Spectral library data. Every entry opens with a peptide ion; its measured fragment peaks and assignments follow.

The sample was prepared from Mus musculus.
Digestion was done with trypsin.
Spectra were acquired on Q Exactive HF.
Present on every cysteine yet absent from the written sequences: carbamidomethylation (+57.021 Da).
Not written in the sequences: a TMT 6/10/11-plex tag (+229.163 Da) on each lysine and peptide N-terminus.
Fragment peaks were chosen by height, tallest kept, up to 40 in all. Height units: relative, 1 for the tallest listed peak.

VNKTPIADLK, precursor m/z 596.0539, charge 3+
```
110.072|0.119
120.081|0.043
136.076|0.043
173.150|0.067
175.119|0.044
175.156|0.055
183.150|0.072
186.153|0.044
188.160|0.078
230.171|1.000 "tag ion"
301.244|0.128 "a1"
329.239|0.119 "b1"
376.276|0.402 "y1"
386.776|0.115
397.209|0.049 "internal PIAD"
400.774|0.113 "b3++"
429.281|0.049
433.297|0.047
434.259|0.041
437.300|0.165
443.283|0.121 "b2"
451.298|0.166 "b4++"
460.308|0.064
489.361|0.428 "y2"
530.351|0.133
542.370|0.070
556.367|0.071 "b6++"
604.328|0.078
604.386|0.108 "y3"
649.399|0.152 "b8++"
675.425|0.154 "y4"
689.420|0.072
729.462|0.056 "y9++"
744.461|0.039
746.467|0.042
815.015|0.078
815.515|0.090
816.518|0.104
885.563|0.230 "y6"
901.584|0.039 "b4"
```
Estimated confidence: 99%

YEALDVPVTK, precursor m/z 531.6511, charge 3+
```
110.072|0.040
120.081|0.031
136.076|0.019 "immonium Y"
169.134|0.442 "internal VP-CO"
176.160|0.030
188.160|0.027
197.129|0.120 "internal VP"
201.124|0.018 "internal VT"
229.119|0.025 "internal LD"
230.170|0.405 "tag ion"
317.203|0.018
328.221|0.029 "y4-H2O++"
337.226|0.036 "y4++"
365.239|0.068 "a1"
376.276|0.266 "y1"
393.233|0.130 "b1"
418.249|0.026
430.287|0.021
433.298|0.032
459.314|0.023 "y2-H2O"
476.321|0.038
477.324|0.871 "y2"
487.309|0.032
494.282|0.069 "a2"
503.340|0.020
522.277|0.351 "b2"
558.383|0.035 "y3-H2O"
565.320|0.067 "a3"
576.393|0.321 "y3"
592.313|0.019
593.314|0.414 "b3"
673.446|0.328 "y4"
678.404|0.037 "a4"
706.398|0.157 "b4"
723.425|0.023
749.440|0.050
820.424|0.042
821.426|1.000 "b5"
892.501|0.020 "a6"
920.494|0.043 "b6"
```
Estimated confidence: 99%

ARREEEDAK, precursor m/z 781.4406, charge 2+
```
155.126|0.080
156.124|0.080
173.150|0.095
230.171|0.616 "tag ion"
376.276|0.188 "y1"
415.287|0.124
447.313|1.000 "y2"
457.309|0.084 "b2"
549.775|0.090 "b7-NH3++"
558.286|0.249 "b7++"
562.342|0.095 "y3"
571.389|0.249
602.811|0.151
613.411|0.212 "b3"
673.373|0.145 "y4-H2O"
691.384|0.081 "y4"
742.911|0.098
751.424|0.282
760.429|0.367
764.421|0.229
772.435|0.211 "p-H2O++"
772.927|0.956 "p-NH3++"
931.456|0.090 "y6-H2O"
949.470|0.091 "y6"
1000.536|0.085 "b6"
1017.565|0.106
1073.544|0.132
1098.540|0.349 "b7-NH3"
1105.571|0.098 "y7"
1115.567|0.249 "b7"
1346.716|0.078
1347.724|0.094
1365.738|0.085
1386.726|0.111
1387.724|0.160
1389.733|0.189
1390.732|0.203
1404.747|0.159
1406.752|0.158
1407.756|0.188
```
Estimated confidence: 99%

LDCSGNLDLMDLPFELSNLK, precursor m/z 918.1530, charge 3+
```
110.072|0.139
112.076|0.082
116.071|0.079
120.081|0.445 "immonium F"
133.086|0.098
136.076|0.126
169.098|0.078
175.119|0.139
195.113|0.101
201.124|0.104 "internal LS"
217.134|0.261 "internal PF-CO"
227.103|0.171
229.119|0.112 "internal LD"
230.171|1.000 "tag ion"
245.129|0.189 "internal PF"
343.254|0.125 "b1"
374.172|0.198 "internal PFE"
376.276|0.768 "y1"
417.941|0.089
458.281|0.216 "b2"
461.806|0.094
489.360|0.245 "y2"
601.363|0.120
601.868|0.186
603.406|0.176 "y3"
618.314|0.152 "b3"
626.409|0.095
627.412|0.106
690.436|0.281 "y4"
705.345|0.119 "b4"
740.493|0.105
762.367|0.083 "b5"
803.521|0.149 "y5"
839.568|0.098
876.411|0.364 "b6"
932.567|0.100 "y6"
1055.656|0.079
1104.521|0.469 "b8"
1176.680|0.149 "y8"
1463.680|0.121 "b11"
```
Estimated confidence: 99%

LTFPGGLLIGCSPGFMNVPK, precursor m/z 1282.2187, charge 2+
```
120.081|0.079 "immonium F"
155.082|0.065 "internal PG"
175.119|0.055
188.160|0.054
212.104|0.081 "internal PGG"
230.171|0.741 "tag ion"
297.193|0.071
298.176|0.028
302.150|0.046 "internal FPG"
302.559|0.029
315.260|0.154 "a1"
325.187|0.120 "internal PGGL"
343.255|0.277 "b1"
376.276|0.280 "y1"
400.276|0.106
416.308|0.058 "a2"
426.292|0.120 "b2-H2O"
438.272|0.136 "internal PGGLL"
444.303|0.429 "b2"
473.329|1.000 "y2"
547.235|0.060 "internal PGFMN"
547.345|0.027
563.376|0.170 "a3"
572.398|0.056 "y3"
573.359|0.026 "b3-H2O"
591.372|0.271 "b3"
646.304|0.067 "internal PGFMNV"
686.442|0.051 "y4"
703.164|0.060
745.448|0.050 "b5"
802.469|0.141 "b6"
817.481|0.026 "y5"
887.558|0.090 "a7"
915.550|0.214 "b7"
1028.638|0.160 "b8"
1118.625|0.052 "y8"
1141.717|0.029 "b9"
1142.716|0.055
1199.745|0.051
1296.727|0.025
```
Estimated confidence: 99%